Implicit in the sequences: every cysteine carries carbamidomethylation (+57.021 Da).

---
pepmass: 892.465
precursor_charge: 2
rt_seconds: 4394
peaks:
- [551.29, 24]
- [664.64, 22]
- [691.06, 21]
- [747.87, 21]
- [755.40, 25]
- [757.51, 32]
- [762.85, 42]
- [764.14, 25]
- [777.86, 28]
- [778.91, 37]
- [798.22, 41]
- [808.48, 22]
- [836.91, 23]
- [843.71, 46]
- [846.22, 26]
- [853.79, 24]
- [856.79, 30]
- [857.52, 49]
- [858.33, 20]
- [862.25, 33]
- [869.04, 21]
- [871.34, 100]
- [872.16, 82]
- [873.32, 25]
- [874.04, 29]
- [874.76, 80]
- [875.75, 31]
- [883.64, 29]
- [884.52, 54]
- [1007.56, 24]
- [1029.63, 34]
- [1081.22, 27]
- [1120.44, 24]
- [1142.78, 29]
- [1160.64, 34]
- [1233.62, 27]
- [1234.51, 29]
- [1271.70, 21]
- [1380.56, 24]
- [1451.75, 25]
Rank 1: APSEQEIHDLIFAWK (secure, 99%)
Mods: none
Chemical formula: C83H122N20O24
Monoisotopic mass: 1782.8941 Da
Cleavages seen: 9 of 14
Order taken from the database: A1-P2, S3-Q5, H8-D9, W14-K15
Peak labels:
y8 1029.63
prec-H2O 2+ 883.64
y9 1142.78
b11 1233.62
b7 755.40
b13 1451.75
b10 1120.44
b9 1007.56
b12 1380.56
y4 551.29
y13 2+ 808.48
y5 664.64
b12 2+ 691.06
y10 1271.70

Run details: Conditions of this sample: organism: Azotobacter chroococcum; strain: NCIMB 8003; material: cells. The enzyme used for digestion was trypsin. MS/MS on Orbitrap Fusion, fragmentation by CID. MS2 resolution: low (0.5 m/z tolerance).